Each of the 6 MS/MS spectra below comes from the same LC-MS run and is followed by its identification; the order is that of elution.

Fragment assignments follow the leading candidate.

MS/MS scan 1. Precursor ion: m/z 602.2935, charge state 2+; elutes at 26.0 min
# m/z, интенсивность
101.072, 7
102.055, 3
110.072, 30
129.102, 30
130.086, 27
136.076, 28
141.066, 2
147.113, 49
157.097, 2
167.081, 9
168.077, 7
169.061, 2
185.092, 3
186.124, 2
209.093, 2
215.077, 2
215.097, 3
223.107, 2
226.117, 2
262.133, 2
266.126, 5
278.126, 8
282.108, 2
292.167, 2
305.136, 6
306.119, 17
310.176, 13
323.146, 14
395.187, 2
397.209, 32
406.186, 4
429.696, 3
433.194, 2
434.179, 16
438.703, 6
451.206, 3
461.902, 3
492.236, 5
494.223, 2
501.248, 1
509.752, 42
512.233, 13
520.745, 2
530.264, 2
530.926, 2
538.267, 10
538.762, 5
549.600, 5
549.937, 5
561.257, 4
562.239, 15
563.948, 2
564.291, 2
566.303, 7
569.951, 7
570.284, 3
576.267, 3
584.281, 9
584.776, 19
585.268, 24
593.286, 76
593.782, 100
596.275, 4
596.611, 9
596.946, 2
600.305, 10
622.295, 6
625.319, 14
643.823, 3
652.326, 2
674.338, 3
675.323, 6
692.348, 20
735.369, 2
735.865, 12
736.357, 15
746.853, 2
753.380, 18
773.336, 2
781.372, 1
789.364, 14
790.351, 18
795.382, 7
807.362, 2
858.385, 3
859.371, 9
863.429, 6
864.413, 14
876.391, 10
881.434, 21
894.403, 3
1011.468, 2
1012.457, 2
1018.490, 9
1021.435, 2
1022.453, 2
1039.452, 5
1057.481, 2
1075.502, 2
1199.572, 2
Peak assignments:
y1	147.11
y2	310.18
y3	397.21
y4	512.23
y5	625.32
y6	753.38
y7	881.43
y8	1018.49
y8++	509.75
y9	1075.50
y9++	538.27
b3	323.15
b4	451.21
b6	692.35
b7	807.36
b8	894.40
b9	1057.48
y1-H2O	129.10
y1-NH3	130.09
y2-H2O	292.17
y4-H2O	494.22
y6-H2O	735.37
y6-NH3	736.36
y7-H2O	863.43
y7-NH3	864.41
b2-H2O	168.08
b2-NH3	169.06
b3-H2O	305.14
b3-NH3	306.12
b4-H2O	433.19
b4-NH3	434.18
b5-H2O	561.26
b5-NH3	562.24
b6-H2O	674.34
b6-NH3	675.32
b7-H2O	789.36
b7-NH3	790.35
b7-H2O++	395.19
b8-H2O	876.39
b8-H2O++	438.70
b9-H2O	1039.45
a1	101.07
precursor-H2O++	593.29
precursor-NH3++	593.78
int. HQ	266.13
Imm-H	110.07
Imm-Y	136.08
Best hit: QGHQQLDSYK
Match confidence: confident, 99%

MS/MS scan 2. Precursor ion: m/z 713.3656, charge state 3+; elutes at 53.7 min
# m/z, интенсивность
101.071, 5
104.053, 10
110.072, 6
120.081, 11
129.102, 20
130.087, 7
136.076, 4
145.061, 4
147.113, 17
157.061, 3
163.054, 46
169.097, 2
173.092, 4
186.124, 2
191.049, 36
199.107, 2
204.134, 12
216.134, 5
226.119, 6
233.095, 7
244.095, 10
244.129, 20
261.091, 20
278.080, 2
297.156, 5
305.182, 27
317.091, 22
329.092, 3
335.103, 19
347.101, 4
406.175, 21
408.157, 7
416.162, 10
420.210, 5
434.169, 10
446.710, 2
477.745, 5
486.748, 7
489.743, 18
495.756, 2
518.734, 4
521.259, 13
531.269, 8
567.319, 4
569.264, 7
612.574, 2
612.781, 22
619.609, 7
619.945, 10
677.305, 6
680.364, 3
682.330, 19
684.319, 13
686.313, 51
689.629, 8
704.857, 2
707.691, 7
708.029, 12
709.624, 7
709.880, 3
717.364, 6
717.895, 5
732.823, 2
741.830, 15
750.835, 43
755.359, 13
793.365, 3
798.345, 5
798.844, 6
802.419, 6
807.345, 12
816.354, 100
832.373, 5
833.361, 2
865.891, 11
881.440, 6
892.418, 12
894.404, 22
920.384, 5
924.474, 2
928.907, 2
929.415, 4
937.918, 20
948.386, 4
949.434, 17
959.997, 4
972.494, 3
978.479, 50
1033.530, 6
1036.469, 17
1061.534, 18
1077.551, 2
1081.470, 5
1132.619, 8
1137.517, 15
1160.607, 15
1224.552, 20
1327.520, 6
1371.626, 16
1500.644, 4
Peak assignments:
y1	147.11
y5	682.33
y8	978.48
y8++	489.74
y9	1077.55
b6	802.42
b8++	495.76
b9	1061.53
b9++	531.27
b10	1160.61
y1-H2O	129.10
y1-NH3	130.09
y2-H2O	244.13
y6-NH3	793.37
b8-H2O	972.49
b8-H2O++	486.75
precursor-NH3+++	707.69
Imm-Q	101.07
Imm-H	110.07
Imm-F	120.08
precursor-NH3+++ iso1	708.03
Best hit: FQRLEQSTAVPAQPHWDK
Match confidence: fairly confident, 90%

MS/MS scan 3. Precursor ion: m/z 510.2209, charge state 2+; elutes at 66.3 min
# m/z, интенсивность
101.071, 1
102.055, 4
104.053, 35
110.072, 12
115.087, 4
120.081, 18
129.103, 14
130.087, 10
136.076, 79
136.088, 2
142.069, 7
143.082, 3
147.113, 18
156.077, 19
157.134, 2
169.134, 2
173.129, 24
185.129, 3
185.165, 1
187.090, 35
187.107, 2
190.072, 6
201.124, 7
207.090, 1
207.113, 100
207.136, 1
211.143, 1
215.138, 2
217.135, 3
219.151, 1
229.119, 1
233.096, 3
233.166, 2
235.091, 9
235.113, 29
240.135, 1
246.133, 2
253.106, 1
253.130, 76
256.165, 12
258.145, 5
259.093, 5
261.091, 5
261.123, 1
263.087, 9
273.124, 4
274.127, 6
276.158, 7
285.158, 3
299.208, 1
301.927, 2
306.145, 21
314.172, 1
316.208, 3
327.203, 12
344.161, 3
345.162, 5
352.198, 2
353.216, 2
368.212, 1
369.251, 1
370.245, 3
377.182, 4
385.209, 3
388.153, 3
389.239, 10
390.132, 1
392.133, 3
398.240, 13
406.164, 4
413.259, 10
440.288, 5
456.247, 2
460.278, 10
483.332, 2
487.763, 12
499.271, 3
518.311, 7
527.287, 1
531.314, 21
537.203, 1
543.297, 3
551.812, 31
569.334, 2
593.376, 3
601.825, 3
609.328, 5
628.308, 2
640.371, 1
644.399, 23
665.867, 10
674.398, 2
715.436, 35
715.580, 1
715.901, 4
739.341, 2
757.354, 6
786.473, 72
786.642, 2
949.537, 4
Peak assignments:
y1	156.08
y2	253.13
y3	352.20
y4	499.27
y5	628.31
y6	757.35
b2	263.09
b3	392.13
y6-H2O	739.34
a2	235.09
Imm-E	102.06
Imm-M	104.05
Imm-H	110.07
Imm-F	120.08
Best hit: MMEEFVPH
Match confidence: confident, 99%

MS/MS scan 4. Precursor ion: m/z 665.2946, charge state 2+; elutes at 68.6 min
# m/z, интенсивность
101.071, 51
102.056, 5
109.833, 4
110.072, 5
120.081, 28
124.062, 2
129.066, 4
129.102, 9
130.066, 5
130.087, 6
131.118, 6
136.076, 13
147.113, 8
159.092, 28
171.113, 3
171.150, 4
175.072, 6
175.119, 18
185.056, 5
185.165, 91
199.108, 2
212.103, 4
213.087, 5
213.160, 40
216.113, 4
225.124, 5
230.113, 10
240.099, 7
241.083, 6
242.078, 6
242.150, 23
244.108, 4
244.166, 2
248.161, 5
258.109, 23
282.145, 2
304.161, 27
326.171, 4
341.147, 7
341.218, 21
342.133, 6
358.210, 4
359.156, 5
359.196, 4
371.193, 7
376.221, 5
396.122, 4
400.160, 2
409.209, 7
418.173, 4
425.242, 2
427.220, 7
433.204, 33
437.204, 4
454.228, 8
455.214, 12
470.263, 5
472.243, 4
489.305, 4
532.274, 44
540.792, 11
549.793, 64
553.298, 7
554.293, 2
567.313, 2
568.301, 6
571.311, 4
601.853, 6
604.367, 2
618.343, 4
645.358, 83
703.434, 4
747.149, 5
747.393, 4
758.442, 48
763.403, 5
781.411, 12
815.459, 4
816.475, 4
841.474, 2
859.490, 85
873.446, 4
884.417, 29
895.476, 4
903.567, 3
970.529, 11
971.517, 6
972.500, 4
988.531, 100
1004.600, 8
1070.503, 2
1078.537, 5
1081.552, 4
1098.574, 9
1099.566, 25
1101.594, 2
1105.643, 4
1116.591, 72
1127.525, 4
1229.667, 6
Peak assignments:
y1	147.11
y2	248.16
y3	376.22
y4	489.31
y5	618.34
y6	781.41
y7	884.42
y8	1070.50
y9	1127.53
y1-H2O	129.10
y1-NH3	130.09
y3-H2O	358.21
y3-NH3	359.20
y6-H2O	763.40
b2-H2O	185.06
b3-H2O	242.08
a2	175.07
Imm-Q	101.07
Imm-E	102.06
Imm-Y	136.08
Imm-W	159.09
Best hit: DSGWCYEIQTK
Match confidence: fairly confident, 90%

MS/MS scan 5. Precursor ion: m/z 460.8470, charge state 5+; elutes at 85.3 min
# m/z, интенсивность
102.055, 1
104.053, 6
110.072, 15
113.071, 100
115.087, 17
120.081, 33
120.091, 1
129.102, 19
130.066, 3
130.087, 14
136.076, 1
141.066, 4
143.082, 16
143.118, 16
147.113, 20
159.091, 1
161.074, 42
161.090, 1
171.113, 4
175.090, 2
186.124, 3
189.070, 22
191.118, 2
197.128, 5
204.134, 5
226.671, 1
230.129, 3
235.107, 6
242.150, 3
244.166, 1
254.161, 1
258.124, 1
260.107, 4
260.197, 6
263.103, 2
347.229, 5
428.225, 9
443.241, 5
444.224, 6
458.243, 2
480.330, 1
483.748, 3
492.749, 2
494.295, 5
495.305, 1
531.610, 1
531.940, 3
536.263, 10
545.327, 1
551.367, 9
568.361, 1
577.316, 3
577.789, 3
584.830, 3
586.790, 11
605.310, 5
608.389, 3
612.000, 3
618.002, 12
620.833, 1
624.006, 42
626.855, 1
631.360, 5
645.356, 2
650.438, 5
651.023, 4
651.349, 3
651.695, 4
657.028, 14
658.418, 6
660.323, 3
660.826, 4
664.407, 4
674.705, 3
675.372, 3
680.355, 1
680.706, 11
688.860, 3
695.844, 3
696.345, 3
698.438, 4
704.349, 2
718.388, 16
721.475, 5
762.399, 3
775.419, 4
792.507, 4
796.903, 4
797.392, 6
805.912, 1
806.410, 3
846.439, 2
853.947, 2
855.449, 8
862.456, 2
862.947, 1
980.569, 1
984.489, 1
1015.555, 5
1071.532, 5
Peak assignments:
y1	147.11
y2	260.20
y3	347.23
y4	494.30
y5	631.36
y6	718.39
y7	855.45
y7++	428.23
y8	984.49
y8++	492.75
y9	1071.53
y9++	536.26
y10++	586.79
y11++	660.32
y12++	695.84
y16+++	624.01
y17+++	657.03
y18+++	680.71
b2	189.07
b3	260.11
b10	980.57
y1-H2O	129.10
y1-NH3	130.09
y8-H2O++	483.75
y10-H2O++	577.79
a2	161.07
int. AA-CO	115.09
int. AA	143.08
int. AV-CO	143.12
int. AV	171.11
int. VP	197.13
int. FS	235.11
int. AAV	242.15
int. PR	254.16
int. PRLI	480.33
int. PRLIA	551.37
int. PRLIAF	698.44
Imm-E	102.06
Imm-M	104.05
Imm-H	110.07
Imm-F	120.08
y11++ iso1	660.83
y12++ iso1	696.35
Best hit: GMAAVPRLIAFTSEHSHFSLK with an M+1 precursor
Match confidence: confident, 99%

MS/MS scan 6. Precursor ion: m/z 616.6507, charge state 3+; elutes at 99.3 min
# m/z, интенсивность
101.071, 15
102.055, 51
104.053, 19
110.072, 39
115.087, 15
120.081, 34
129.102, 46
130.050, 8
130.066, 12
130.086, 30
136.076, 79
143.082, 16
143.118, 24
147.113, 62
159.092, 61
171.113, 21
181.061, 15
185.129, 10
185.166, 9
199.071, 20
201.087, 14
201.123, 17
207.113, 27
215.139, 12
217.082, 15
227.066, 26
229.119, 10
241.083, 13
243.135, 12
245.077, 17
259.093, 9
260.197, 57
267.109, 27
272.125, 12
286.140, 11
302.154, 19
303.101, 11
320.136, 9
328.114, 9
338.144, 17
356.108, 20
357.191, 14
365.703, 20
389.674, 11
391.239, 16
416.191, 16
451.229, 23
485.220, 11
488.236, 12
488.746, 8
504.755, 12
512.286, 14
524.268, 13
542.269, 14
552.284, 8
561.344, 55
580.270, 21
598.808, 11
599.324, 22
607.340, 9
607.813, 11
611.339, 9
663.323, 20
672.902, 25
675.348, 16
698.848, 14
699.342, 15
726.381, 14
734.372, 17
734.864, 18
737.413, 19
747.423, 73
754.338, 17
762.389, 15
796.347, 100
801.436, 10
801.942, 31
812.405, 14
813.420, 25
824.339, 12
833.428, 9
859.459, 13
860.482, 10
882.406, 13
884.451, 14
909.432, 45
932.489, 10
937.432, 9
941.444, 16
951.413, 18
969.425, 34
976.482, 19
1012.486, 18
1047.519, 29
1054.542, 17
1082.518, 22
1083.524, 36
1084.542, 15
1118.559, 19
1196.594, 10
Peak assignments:
y1	147.11
y2	260.20
y3	391.24
y5	561.34
y6	747.42
y11++	672.90
y12++	737.41
y13++	801.94
y14++	859.46
b2	245.08
y1-H2O	129.10
y1-NH3	130.09
y6-NH3++	365.70
y10-H2O++	607.34
b2-H2O	227.07
b3-H2O	356.11
b6-H2O	754.34
b7-H2O	882.41
b8-H2O	969.43
b8-H2O++	485.22
b9-H2O	1082.52
a1	102.06
a2	217.08
int. GLM	302.15
int. LWG	357.19
int. WGLM	488.24
Imm-Q	101.07
Imm-M	104.05
Imm-W	159.09
b9-H2O iso1	1083.52
Best hit: EDEELRQSLWGLMIK with an M+1 precursor
Match confidence: confident, 99%

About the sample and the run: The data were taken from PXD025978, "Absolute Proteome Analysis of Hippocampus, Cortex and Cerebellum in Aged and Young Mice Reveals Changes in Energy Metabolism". The biological source of the sample is Mus musculus. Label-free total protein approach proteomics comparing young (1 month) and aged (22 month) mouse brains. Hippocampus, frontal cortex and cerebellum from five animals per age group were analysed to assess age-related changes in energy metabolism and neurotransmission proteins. Conditions of this sample: strain: C57BL/10J; extract: SDS lysate, MED FASP LysC and trypsin digest. The protein sample was treated with trypsin for digestion. Acquisition: HCD on Q Exactive HF.